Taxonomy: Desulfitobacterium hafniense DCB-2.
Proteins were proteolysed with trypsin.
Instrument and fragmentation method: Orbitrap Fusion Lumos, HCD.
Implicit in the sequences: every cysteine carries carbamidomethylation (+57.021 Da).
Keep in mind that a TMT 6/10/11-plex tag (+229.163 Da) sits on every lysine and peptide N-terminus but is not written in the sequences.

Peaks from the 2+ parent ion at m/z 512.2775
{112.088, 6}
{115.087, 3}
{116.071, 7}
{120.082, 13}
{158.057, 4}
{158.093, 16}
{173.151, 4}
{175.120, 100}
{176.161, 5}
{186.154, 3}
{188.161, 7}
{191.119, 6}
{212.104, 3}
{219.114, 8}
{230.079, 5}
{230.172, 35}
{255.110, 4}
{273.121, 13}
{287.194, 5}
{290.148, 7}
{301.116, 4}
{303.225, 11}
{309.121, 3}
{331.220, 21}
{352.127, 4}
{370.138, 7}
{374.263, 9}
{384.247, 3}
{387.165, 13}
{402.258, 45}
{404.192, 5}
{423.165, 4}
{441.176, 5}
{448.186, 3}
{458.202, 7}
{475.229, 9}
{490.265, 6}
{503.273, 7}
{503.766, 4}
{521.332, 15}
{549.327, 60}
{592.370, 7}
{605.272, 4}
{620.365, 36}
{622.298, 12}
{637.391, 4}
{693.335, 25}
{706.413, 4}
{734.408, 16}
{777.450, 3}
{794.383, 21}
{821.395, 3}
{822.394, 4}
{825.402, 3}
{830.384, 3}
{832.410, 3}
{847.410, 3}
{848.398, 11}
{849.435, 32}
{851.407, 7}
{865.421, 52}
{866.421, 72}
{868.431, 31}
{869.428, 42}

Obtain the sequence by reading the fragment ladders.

The precursor sits at m/z 512.2775 with charge 2+, so the neutral mass is 1022.540 Da.

y series read C-terminus first; origin at water plus a proton (19.018):
y1 175.120: +156.102 = R
y2 290.148: +115.028 = D
y3 404.192: +114.044 = N
y4 475.229: +71.037 = A
y5 622.298: +147.069 = F
y6 693.335: +71.037 = A
What is left from the last y ion to MH+: 330.21 = T with the terminal +229.16

b ladder, read from the N-terminal end, beginning with a proton (1.007):
b1 331.220: +330.213 = T with the terminal +229.16
b2 402.258: +71.038 = A
b3 549.327: +147.069 = F
b4 620.365: +71.038 = A
b5 734.408: +114.043 = N
b6 849.435: +115.027 = D
What remains between the final b ion and the whole peptide (MH+, less water)? 156.10 = R

The match is TAFANDR (calculated mass 1022.535 Da).

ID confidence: secure, 99%
Ions assigned:
immonium R-NH3: 112.088
immonium F: 120.082
y_1-NH3: 158.093
y_1: 175.120
int. AF-CO: 191.119
int. AF: 219.114
int. ND: 230.079
whole tag: 230.172
y_2-NH3: 273.121
y_2: 290.148
int. AND: 301.116
a_1: 303.225
b_1: 331.220
a_2: 374.263
b_2-H2O: 384.247
y_3-NH3: 387.165
b_2: 402.258
y_3: 404.192
int. FAND: 448.186
y_4-NH3: 458.202
y_4: 475.229
prec-H2O(2+): 503.273
prec-NH3(2+): 503.766
a_3: 521.332
b_3: 549.327
a_4: 592.370
y_5-NH3: 605.272
b_4: 620.365
y_5: 622.298
y_6: 693.335
a_5: 706.413
b_5: 734.408
b_6-NH3: 832.410
b_6: 849.435